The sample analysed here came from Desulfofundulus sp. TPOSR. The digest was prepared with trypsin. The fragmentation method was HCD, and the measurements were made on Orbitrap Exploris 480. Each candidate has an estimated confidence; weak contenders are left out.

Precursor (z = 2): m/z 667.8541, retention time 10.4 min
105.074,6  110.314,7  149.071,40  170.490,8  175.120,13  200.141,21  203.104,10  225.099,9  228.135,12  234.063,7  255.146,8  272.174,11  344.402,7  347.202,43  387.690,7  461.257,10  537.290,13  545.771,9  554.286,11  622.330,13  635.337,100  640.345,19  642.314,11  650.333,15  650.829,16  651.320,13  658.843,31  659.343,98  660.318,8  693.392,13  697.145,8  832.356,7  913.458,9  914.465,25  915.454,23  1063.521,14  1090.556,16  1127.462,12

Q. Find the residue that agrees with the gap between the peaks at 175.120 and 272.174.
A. The step is 97.054; proline (P) has residue mass 97.053 and matches it.

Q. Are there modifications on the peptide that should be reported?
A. No modification to report.

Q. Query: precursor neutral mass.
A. Neutral mass: 1333.694 Da; formula: (m/z − 1.00728) × 2.

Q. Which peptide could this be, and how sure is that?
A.
1. NIGEIDRHQPR | high, 99%

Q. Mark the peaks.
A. 175.120: y1 +R | 272.174: y2 +P | 537.290: y4 +HQ | 693.392: y5 +R | 347.202: y5^2 | 461.257: y7^2 +ID | 554.286: y9^2 +GE | 228.135: b2 +NI | 642.314: b6 | 1063.521: b9 +RHQ | 255.146: y2-NH3 | 1090.556: y9-NH3 | 545.771: y9-NH3^2 | 200.141: a2 | 658.843: prec-H2O^2 | 659.343: prec-NH3^2

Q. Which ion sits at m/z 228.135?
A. At m/z 228.135 the ion is b2, which denotes the first 2 residues (NI), charge 1+.

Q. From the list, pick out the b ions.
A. b2, b6 and b9.

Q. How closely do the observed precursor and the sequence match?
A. Since the calculated m/z is 667.8498, the error works out to +6.4 ppm.

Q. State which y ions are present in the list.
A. y1, y2, y4, y5, y7 and y9.